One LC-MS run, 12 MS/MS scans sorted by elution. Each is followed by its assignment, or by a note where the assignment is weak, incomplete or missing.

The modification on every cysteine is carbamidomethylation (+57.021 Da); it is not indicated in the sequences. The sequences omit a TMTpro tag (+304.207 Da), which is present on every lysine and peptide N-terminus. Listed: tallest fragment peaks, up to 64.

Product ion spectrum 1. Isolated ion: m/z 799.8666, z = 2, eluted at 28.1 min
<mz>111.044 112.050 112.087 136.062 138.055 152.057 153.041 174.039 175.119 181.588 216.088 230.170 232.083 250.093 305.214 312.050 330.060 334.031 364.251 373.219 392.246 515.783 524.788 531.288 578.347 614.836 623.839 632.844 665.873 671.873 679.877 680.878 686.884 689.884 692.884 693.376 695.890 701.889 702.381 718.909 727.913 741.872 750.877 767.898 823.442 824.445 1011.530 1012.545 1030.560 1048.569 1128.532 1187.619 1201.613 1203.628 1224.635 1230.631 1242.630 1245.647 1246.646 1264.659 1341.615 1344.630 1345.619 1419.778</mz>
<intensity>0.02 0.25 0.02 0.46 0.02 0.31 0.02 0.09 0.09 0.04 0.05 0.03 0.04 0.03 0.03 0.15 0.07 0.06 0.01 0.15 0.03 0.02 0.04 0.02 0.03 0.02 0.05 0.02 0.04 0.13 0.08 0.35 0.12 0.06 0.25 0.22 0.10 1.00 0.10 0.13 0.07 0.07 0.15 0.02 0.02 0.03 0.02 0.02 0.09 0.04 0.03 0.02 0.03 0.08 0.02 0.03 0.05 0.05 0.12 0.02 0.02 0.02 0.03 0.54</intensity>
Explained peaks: y1 at 175.119 | y3 at 373.219 | y5 at 531.288 | b1 at 392.246 | b3 at 578.347 | b8-H3PO4 at 1128.532 | a1 at 364.251 | precursor-H3PO4²⁺ at 750.877 | R-NH3 immonium at 112.087 | intact tag at 305.214
Proposed sequence: SSVS[Phospho]S[Phospho]RGTPTR, 50% or SSVS[Phospho]SRGT[Phospho]PTR, 10% or SSVSS[Phospho]RGT[Phospho]PTR, 10% or SS[Phospho]VSS[Phospho]RGTPTR, 5%
Positional isomers that this scan does not fully resolve.
Observed mass: 1597.719 Da

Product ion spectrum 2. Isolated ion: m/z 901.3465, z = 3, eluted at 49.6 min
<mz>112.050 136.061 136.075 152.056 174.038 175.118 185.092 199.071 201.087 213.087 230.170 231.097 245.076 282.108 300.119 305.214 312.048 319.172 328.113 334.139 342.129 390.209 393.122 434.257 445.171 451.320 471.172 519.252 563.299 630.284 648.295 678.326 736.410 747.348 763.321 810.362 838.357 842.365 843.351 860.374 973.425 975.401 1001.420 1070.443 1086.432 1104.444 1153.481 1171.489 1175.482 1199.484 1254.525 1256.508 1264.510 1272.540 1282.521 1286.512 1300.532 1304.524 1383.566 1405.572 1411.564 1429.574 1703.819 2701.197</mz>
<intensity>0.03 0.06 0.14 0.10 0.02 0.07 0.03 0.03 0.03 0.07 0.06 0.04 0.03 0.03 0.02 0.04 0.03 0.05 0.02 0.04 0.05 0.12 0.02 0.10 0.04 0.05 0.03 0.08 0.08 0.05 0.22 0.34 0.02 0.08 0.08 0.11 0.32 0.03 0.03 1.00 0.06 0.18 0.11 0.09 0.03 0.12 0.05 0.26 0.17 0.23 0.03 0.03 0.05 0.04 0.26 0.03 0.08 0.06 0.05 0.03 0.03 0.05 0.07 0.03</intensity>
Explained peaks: y1 at 175.118 | y3 at 319.172 | y4 at 390.209 | y5 at 519.252 | y6 at 648.295 | y7 at 763.321 | y8 at 860.374 | y9 at 975.401 | y10 at 1104.444 | y11 at 1175.482 | y12 at 1304.524 | y13 at 1405.572 | b1 at 434.257 | b2 at 563.299 | b3 at 678.326 | b4 at 838.357 | b5 at 1001.420 | y6-H2O at 630.284 | y8-H2O at 842.365 | y8-NH3 at 843.351 | y10-H2O at 1086.432 | y12-H2O at 1286.512 | b6-H3PO4 at 1070.443 | b7-H3PO4 at 1199.484 | b8-H3PO4 at 1300.532 | b9-H3PO4 at 1429.574 | a4 at 810.362 | a5 at 973.425 | int(DP-CO) at 185.092 | int(EA) at 201.087 | int(DP) at 213.087 | int(ET) at 231.097 | int(ED) at 245.076 | int(DPD) at 328.113 | int(EDP) at 342.129 | int(PDEE) at 471.172 | Y immonium at 136.075 | intact tag at 305.214
Proposed sequence: EEDCYS[Phospho]ETEAEDPDEEAGSR, 98%
Intensity explained: 74%
Source protein: Connector enhancer of kinase suppressor of Ras 1 (Cnksr1, A2A9K7)
Location: 500-519
Observed mass: 2701.018 Da

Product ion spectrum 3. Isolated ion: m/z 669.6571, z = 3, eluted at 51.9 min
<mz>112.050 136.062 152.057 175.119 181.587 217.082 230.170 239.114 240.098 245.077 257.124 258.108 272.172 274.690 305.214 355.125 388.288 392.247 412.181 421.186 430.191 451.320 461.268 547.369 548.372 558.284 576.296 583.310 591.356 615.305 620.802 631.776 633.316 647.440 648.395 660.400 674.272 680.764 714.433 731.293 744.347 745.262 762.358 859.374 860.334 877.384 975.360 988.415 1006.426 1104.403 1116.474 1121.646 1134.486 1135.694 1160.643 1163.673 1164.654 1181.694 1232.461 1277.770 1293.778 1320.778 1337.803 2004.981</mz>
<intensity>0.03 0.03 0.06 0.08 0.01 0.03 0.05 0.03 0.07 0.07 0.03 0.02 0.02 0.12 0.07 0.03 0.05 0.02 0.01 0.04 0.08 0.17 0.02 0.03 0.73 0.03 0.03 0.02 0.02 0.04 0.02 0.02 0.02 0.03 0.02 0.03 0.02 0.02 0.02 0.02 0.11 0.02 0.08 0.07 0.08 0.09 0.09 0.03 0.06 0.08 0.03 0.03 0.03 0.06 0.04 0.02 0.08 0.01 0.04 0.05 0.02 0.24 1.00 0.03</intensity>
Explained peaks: y1 at 451.320 | y2 at 548.372 | y2²⁺ at 274.690 | y3 at 647.440 | b1 at 392.247 | b3 at 674.272 | b4 at 731.293 | b5 at 860.334 | b6 at 975.360 | b7 at 1104.403 | b8 at 1232.461 | b2-H3PO4 at 461.268 | b3-H3PO4 at 576.296 | b4-H3PO4 at 633.316 | b5-H3PO4 at 762.358 | b6-H3PO4 at 877.384 | b7-H3PO4 at 1006.426 | b8-H3PO4 at 1134.486 | intact tag at 305.214
Proposed sequence: SS[Phospho]DGEDEQQVPK, 95%
Intensity explained: 39%
Source protein: Nuclear factor interleukin-3-regulated protein (Nfil3, O08750)
Location: 285-296
Observed mass: 2005.949 Da

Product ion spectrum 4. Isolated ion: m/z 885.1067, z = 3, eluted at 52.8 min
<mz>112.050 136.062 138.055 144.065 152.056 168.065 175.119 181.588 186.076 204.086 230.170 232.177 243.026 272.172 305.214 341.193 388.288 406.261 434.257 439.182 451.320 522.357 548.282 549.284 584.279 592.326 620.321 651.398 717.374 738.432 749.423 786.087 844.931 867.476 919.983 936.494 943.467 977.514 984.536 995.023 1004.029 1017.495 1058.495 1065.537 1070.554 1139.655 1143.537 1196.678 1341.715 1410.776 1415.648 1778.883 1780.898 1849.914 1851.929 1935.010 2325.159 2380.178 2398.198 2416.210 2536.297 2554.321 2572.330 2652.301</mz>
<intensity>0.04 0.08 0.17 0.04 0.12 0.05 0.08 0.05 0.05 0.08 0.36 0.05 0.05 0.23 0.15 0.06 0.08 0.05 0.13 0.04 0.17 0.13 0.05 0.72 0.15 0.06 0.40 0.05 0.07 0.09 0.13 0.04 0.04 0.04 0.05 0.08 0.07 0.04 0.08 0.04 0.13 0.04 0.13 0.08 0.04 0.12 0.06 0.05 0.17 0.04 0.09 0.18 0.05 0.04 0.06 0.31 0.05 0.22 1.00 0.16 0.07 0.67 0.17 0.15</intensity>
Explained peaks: y1 at 451.320 | y2 at 522.357 | y3 at 651.398 | y4 at 738.432 | y5 at 867.476 | y12²⁺ at 1017.495 | b1 at 434.257 | b2 at 549.284 | b3 at 620.321 | b4 at 717.374 | b6 at 943.467 | b7 at 1058.495 | y6-H3PO4 at 936.494 | y7-H3PO4 at 1065.537 | y8-H3PO4²⁺ at 749.423 | y11-H3PO4²⁺ at 919.983 | y13-H3PO4²⁺ at 1004.029 | b10-H3PO4²⁺ at 844.931 | a1 at 406.261 | a3 at 592.326 | int(PPED) at 439.182 | intact tag at 305.214
Proposed sequence: EDAPPEDKES[Phospho]ESEAK, 99%
Intensity explained: 33%
Source protein: Phosphatidate cytidylyltransferase 2 (Cds2, Q99L43)
Location: 11-25
Observed mass: 2652.298 Da

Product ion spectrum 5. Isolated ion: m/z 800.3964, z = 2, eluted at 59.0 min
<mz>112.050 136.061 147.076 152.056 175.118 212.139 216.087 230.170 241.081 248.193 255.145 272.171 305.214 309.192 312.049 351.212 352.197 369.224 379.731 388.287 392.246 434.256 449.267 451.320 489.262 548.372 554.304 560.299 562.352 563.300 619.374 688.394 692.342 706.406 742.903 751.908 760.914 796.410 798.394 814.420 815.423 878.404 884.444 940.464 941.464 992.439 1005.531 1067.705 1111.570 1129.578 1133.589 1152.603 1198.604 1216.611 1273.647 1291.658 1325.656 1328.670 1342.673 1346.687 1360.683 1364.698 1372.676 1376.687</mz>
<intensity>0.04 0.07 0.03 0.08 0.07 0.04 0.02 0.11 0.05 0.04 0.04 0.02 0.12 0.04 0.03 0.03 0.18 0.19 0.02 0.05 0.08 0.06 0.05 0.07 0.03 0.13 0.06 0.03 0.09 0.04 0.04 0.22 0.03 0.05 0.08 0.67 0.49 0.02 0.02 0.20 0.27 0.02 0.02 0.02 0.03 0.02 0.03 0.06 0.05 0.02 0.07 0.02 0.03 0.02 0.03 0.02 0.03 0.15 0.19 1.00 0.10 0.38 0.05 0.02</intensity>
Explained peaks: y1 at 175.118 | y2 at 272.171 | y3 at 369.224 | y5 at 554.304 | y7 at 814.420 | b1 at 392.246 | b2 at 449.267 | b3 at 562.352 | b4 at 619.374 | y2-NH3 at 255.145 | y3-H2O at 351.212 | y3-NH3 at 352.197 | y9-H3PO4 at 940.464 | b5-H3PO4 at 688.394 | b8-H3PO4 at 1005.531 | b9-H3PO4 at 1133.589 | intact tag at 305.214
Proposed sequence: SGLGS[Phospho]PYGQPPR, 99%
Intensity explained: 23%
Source protein: PDZ and LIM domain protein 4 (Pdlim4, P70271)
Location: 130-141
Observed mass: 1598.778 Da

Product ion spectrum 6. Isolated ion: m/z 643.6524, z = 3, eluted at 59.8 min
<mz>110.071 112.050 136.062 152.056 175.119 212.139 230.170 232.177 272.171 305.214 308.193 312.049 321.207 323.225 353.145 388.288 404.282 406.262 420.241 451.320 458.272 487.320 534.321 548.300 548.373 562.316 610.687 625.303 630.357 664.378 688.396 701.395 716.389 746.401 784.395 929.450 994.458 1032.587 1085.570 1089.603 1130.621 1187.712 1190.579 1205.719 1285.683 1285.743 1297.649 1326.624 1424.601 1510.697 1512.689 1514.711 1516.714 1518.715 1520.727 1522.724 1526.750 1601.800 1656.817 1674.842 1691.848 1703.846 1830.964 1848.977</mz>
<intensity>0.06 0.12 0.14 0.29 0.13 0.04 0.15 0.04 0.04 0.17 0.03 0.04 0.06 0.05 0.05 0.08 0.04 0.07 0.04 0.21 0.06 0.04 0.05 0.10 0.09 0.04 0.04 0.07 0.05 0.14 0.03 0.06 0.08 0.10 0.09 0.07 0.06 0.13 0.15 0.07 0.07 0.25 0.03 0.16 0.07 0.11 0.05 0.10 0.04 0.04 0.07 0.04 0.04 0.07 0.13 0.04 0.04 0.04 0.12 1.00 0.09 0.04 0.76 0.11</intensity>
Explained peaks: y1 at 175.119 | y2 at 272.171 | y6 at 664.378 | b3 at 548.300 | b5 at 716.389 | a5 at 688.396 | intact tag at 305.214
Proposed sequence: GEGPAVPGDT[Phospho]PPPTPR, 90%
Intensity explained: 10%
Source protein: Liprin-alpha-3 (Ppfia3, P60469)
Location: 705-720
Observed mass: 1927.935 Da

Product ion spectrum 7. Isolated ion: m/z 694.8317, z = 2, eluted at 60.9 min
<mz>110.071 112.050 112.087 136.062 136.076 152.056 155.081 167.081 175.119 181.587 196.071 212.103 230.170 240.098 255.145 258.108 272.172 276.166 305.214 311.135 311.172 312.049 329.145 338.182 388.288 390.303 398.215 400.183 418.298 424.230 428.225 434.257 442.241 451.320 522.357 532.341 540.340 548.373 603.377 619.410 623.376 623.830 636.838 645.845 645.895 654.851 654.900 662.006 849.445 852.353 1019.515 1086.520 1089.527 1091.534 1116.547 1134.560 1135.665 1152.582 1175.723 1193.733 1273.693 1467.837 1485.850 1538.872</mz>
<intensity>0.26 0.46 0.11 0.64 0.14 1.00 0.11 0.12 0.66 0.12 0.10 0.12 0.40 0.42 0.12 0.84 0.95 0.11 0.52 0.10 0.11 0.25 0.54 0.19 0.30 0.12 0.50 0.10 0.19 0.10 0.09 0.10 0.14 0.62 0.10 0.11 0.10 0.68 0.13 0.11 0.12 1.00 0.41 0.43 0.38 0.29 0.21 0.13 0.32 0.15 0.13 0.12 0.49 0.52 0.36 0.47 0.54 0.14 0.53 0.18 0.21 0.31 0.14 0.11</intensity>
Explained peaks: y1 at 175.119 | y2 at 272.172 | b1 at 418.298 | b2 at 532.341 | b3 at 603.377 | b5 at 849.445 | y2-NH3 at 255.145 | y4-H3PO4 at 442.241 | b7-H3PO4 at 1019.515 | a1 at 390.303 | precursor-H3PO4²⁺ at 645.845 | R-NH3 immonium at 112.087 | intact tag at 305.214
Proposed sequence: INAMDTS[Phospho]PR, 95% or INAMDT[Phospho]SPR, 5%
Positional isomers that this scan does not fully resolve.
Intensity explained: 20%
Source protein: 1-phosphatidylinositol 3-phosphate 5-kinase (Pikfyve, Q9Z1T6)
Location: 1537-1545
Observed mass: 1387.649 Da

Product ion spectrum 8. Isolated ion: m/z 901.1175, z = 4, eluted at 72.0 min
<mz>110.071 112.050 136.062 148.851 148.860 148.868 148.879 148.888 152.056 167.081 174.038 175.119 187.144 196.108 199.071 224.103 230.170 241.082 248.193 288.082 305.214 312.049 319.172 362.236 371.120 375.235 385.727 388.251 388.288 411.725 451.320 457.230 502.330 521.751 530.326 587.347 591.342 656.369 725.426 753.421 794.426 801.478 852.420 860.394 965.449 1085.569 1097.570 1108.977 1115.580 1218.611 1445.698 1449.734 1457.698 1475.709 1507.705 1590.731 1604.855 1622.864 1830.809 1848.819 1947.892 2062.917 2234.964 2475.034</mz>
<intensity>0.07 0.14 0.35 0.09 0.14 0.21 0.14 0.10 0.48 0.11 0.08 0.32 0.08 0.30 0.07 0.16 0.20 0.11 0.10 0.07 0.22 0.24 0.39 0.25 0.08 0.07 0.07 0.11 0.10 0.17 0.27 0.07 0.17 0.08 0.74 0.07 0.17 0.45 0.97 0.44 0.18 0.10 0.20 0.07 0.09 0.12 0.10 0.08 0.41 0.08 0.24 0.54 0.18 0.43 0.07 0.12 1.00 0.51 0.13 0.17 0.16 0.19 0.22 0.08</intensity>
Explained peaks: y1 at 175.119 | y3 at 375.235 | b1 at 362.236 | b3 at 530.326 | b4 at 587.347 | y10-H3PO4 at 1115.580 | y14-H3PO4 at 1475.709 | y15-H3PO4 at 1590.731 | y16-H3PO4²⁺ at 860.394 | y17-H3PO4 at 1848.819 | y18-H3PO4 at 1947.892 | y19-H3PO4 at 2062.917 | y21-H3PO4 at 2234.964 | b5-H3PO4 at 656.369 | b6-H3PO4 at 753.421 | a3 at 502.330 | int(GDD) at 288.082 | intact tag at 305.214
Proposed sequence: GPAGS[Phospho]PCEEGDDVEEDGTSDLRDEAS[Phospho]SVTR, 50% or GPAGS[Phospho]PCEEGDDVEEDGTSDLRDEASS[Phospho]VTR, 45%
Positional isomers that this scan does not fully resolve.
Source protein: Zinc finger CCCH domain-containing protein 18 (Zc3h18, Q0P678)
Location: 88-117
Observed mass: 3600.441 Da

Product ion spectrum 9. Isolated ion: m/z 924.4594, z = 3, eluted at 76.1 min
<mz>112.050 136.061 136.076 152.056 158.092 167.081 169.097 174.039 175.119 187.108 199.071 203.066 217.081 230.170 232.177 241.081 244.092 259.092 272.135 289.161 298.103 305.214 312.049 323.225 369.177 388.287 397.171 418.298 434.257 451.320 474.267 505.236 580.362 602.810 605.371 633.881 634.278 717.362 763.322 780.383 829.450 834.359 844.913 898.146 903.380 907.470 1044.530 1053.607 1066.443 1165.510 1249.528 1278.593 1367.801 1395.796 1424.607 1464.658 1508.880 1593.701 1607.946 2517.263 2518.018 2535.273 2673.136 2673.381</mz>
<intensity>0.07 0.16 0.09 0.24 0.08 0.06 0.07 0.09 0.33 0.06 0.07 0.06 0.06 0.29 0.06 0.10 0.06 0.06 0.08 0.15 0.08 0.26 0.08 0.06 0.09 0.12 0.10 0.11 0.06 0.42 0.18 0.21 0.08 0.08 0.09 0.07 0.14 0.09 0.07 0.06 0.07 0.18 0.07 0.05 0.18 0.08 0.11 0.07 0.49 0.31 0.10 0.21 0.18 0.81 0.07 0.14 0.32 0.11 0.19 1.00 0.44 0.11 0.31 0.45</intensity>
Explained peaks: y1 at 175.119 | y2 at 289.161 | y4 at 505.236 | y5 at 634.278 | y6 at 763.322 | y7 at 834.359 | b1 at 418.298 | b5²⁺ at 605.371 | b6²⁺ at 633.881 | b7 at 1395.796 | b8 at 1508.880 | b9 at 1607.946 | y1-NH3 at 158.092 | y2-NH3 at 272.135 | y8-H3PO4 at 903.380 | y9-H3PO4 at 1066.443 | y10-H3PO4 at 1165.510 | y11-H3PO4 at 1278.593 | y13-H3PO4 at 1464.658 | y14-H3PO4 at 1593.701 | a7 at 1367.801 | int(ES-H2O) at 199.071 | int(ES) at 217.081 | int(EE-H2O) at 241.081 | int(EN) at 244.092 | int(EE) at 259.092 | Y immonium at 136.076 | intact tag at 305.214
Proposed sequence: LKTEEGEIVYS[Phospho]AEESENR, 99%
Intensity explained: 48%
Source protein: Heterogeneous nuclear ribonucleoprotein L-like (Hnrnpll, Q921F4)
Location: 27-44
Observed mass: 2770.356 Da

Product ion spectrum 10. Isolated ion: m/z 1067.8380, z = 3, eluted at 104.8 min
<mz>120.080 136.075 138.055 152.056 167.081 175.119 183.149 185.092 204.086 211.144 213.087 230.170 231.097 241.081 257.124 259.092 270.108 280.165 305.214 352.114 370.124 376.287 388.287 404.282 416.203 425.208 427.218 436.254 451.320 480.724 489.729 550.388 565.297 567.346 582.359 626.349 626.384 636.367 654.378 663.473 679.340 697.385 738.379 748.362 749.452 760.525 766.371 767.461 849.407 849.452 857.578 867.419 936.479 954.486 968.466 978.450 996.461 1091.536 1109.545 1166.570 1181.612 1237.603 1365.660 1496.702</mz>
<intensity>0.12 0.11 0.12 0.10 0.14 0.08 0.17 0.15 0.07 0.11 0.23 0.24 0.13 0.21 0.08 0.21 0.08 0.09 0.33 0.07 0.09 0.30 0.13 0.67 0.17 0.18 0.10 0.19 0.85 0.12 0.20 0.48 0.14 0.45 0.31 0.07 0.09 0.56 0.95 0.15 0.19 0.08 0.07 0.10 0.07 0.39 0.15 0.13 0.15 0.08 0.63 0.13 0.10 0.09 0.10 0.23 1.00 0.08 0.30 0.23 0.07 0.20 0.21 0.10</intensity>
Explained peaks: y1 at 451.320 | y2 at 582.359 | y3 at 697.385 | b1 at 436.254 | b2 at 565.297 | b4 at 679.340 | b5 at 766.371 | b6 at 867.419 | b7 at 996.461 | b8 at 1109.545 | b9 at 1166.570 | b10 at 1237.603 | b11 at 1365.660 | b12 at 1496.702 | y6-H3PO4 at 954.486 | y9-H3PO4 at 1181.612 | b5-H2O at 748.362 | b6-H2O at 849.407 | b7-H2O at 978.450 | b8-H2O at 1091.536 | a5 at 738.379 | a7 at 968.466 | int(GAQ) at 257.124 | int(PSLE) at 427.218 | intact tag at 305.214
Proposed sequence: MEGGSTEIGAQMPSLEGGLSTS[Phospho]DMK, 40% or MEGGSTEIGAQMPSLEGGLS[Phospho]TSDMK, 35% or MEGGSTEIGAQMPSLEGGLST[Phospho]SDMK, 25%
Positional isomers that this scan does not fully resolve.
Source protein: AHNAK nucleoprotein (Ahnak, E9Q616)
Location: 5028-5052
Observed mass: 3200.492 Da

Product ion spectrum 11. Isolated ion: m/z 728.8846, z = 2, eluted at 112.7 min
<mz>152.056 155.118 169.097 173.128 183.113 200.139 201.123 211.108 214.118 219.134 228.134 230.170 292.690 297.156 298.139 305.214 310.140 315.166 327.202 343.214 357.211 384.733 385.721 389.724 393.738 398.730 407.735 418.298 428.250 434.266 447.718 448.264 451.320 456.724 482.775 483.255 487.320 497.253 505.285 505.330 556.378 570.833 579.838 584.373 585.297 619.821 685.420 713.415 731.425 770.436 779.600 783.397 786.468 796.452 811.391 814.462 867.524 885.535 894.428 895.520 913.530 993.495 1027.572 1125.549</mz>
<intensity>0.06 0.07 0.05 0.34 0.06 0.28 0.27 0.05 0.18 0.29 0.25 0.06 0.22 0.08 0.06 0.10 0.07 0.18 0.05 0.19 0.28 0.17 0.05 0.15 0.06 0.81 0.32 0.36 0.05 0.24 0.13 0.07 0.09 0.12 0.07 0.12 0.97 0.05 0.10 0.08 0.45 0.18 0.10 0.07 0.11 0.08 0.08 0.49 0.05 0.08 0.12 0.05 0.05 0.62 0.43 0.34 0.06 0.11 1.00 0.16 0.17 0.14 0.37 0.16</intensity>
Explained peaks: y2 at 219.134 | b1 at 418.298 | b2 at 585.297 | b4 at 811.391 | b7 at 1125.549 | y2-H2O at 201.123 | y4-H2O at 428.250 | b2-H3PO4 at 487.320 | b3-H3PO4 at 584.373 | b4-H3PO4 at 713.415 | b5-H3PO4 at 814.462 | b5-H2O at 894.428 | b6-H3PO4 at 913.530 | b6-H2O at 993.495 | b7-H3PO4 at 1027.572 | a4 at 783.397 | int(NL-CO) at 200.139 | int(VN) at 214.118 | int(NL) at 228.134 | int(TVN-H2O) at 297.156 | int(TVN) at 315.166 | int(VNL) at 327.202 | intact tag at 305.214
Proposed sequence: IS[Phospho]PETVNLSI, 99%
Intensity explained: 51%
Source protein: Protein CIP2A (Cip2a, Q8BWY9)
Location: 898-907
Observed mass: 1455.755 Da

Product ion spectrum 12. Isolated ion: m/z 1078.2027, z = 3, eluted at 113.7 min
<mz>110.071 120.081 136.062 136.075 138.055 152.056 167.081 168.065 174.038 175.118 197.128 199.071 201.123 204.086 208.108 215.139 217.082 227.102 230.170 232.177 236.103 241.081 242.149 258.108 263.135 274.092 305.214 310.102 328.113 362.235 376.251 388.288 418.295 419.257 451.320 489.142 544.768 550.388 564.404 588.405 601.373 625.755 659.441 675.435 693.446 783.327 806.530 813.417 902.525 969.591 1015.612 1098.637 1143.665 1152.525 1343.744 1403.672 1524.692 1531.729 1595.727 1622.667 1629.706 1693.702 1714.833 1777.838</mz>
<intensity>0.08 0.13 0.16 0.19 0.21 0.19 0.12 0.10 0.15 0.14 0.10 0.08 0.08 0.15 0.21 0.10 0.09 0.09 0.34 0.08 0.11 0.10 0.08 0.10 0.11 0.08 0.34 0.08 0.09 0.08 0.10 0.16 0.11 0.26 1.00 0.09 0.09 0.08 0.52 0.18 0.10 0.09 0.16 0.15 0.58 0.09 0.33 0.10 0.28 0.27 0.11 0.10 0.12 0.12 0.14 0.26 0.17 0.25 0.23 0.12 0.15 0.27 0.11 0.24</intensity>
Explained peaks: y1 at 451.320 | y2 at 564.404 | y3 at 693.446 | y4 at 806.530 | y5 at 969.591 | y6 at 1098.637 | b1 at 376.251 | b8²⁺ at 625.755 | b11²⁺ at 783.327 | b12 at 1622.667 | b13 at 1693.702 | y3-H2O at 675.435 | b3-H3PO4 at 601.373 | b8-H3PO4 at 1152.525 | b12-H3PO4 at 1524.692 | b13-H3PO4 at 1595.727 | b13-CH4SO at 1629.706 | Y immonium at 136.075 | intact tag at 305.214
Proposed sequence: ARS[Phospho]M[Oxidation]DSSDLSDGAVTLQEYLELK, 40% or ARSM[Oxidation]DSS[Phospho]DLSDGAVTLQEYLELK, 30% or ARSM[Oxidation]DS[Phospho]SDLSDGAVTLQEYLELK, 25%
Positional isomers that this scan does not fully resolve.
Source protein: ARF GTPase-activating protein GIT1 (Git1, Q68FF6)
Location: 417-439
Observed mass: 3231.586 Da

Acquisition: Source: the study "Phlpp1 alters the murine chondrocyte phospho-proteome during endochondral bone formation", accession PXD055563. Sample organism: Mus musculus. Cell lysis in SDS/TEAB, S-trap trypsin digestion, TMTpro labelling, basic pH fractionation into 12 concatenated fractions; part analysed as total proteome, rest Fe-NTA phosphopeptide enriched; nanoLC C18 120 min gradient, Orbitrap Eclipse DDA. Recorded for this sample: material: chondrocytes; extract: phosphopeptide enriched (Fe-NTA); fraction: 06. Protease for the digest: trypsin.